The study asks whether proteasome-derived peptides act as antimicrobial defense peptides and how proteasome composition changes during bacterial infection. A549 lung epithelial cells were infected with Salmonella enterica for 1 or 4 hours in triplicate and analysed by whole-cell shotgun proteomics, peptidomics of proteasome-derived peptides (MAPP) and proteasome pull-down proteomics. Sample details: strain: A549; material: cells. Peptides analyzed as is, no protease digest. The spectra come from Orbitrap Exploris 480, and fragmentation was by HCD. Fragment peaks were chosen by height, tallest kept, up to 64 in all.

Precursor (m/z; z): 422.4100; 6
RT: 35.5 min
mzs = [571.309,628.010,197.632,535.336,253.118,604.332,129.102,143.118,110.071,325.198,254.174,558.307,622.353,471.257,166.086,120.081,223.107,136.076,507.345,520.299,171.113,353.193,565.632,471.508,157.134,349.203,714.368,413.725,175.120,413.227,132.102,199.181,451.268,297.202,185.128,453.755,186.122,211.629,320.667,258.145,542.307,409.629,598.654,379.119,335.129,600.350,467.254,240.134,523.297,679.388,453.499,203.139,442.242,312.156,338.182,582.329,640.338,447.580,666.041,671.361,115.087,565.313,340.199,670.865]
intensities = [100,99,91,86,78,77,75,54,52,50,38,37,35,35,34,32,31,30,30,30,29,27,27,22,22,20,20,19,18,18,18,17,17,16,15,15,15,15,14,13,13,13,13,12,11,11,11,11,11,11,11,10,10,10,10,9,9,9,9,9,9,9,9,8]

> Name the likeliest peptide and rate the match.
- PRAPIIAVTRNPQTARQAHLYR | near certain

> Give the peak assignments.
ion	m/z
H immonium	110.071
Y immonium	136.076
y1	175.120
b4 2+	211.629
a3	297.202
b3	325.198
y2	338.182
y11 3+	447.580
y3	451.268
a5	507.345
b5	535.336
y9 2+	558.307
y14 3+	571.309
y15 3+	604.332
y16 3+	628.010
y11 2+	670.865
y11 2+ isotope	671.361

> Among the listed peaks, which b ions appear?
b3, b4 and b5.

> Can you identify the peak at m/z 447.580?
That's y11 3+ at m/z 447.580, in other words the last 11 residues (PQTARQAHLYR), charge 3+.